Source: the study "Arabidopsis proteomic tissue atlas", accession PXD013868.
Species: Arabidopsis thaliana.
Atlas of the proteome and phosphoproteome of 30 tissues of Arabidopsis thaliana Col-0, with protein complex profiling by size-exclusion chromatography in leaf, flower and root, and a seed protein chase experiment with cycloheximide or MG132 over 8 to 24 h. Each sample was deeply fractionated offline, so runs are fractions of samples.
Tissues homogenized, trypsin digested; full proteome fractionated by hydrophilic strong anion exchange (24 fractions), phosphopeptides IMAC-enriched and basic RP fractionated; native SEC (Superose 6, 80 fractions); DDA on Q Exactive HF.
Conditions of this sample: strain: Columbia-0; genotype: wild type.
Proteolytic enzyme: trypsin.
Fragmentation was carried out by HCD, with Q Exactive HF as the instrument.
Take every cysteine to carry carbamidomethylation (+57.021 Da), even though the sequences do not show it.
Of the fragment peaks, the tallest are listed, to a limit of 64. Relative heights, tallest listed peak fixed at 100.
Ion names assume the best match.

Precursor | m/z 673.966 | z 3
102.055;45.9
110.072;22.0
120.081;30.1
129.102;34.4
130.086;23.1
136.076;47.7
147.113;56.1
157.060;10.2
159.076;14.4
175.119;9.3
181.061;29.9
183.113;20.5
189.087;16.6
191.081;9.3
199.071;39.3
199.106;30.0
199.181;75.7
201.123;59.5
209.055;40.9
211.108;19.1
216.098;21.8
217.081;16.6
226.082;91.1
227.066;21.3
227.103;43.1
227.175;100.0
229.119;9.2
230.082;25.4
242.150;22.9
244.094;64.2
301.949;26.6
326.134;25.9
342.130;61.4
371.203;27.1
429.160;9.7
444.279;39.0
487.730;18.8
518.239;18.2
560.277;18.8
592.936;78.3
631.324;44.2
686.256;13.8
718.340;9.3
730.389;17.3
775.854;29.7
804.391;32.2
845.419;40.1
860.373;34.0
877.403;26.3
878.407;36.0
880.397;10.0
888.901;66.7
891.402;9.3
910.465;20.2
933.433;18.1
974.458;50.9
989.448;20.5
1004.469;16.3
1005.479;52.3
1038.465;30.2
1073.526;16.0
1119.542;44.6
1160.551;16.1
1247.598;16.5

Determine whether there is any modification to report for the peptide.
Yes. What should be reported: oxidation on M15.

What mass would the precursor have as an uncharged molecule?
That works out to 2018.876 Da: (m/z − 1.00728) × 3.

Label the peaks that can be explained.
y1 +K at 147.11; y3 +SH at 371.20; y4 +M(+15.99) at 518.24; y5 +L at 631.32; y6 +V at 730.39; y7 +D at 845.42; y8 +E at 974.46; y8²⁺ at 487.73; y9 +V at 1073.53; y10 +S at 1160.55; y11 +S at 1247.60; y13²⁺ +ST at 718.34; y14²⁺ +D at 775.85; y16²⁺ +PE at 888.90; y16³⁺ at 592.94; b2 +EN at 244.09; y1-H2O at 129.10; y1-NH3 at 130.09; y8-CH4SO at 910.47; y16-NH3²⁺ at 880.40; b2-H2O at 226.08; b2-NH3 at 227.07; a1 at 102.06; a2 at 216.10; internal-PED at 342.13; internal-PEDS at 429.16; H immonium at 110.07

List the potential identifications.
ENPEDSTSSVEDVLM(+15.99)SHK (confidence 0.99)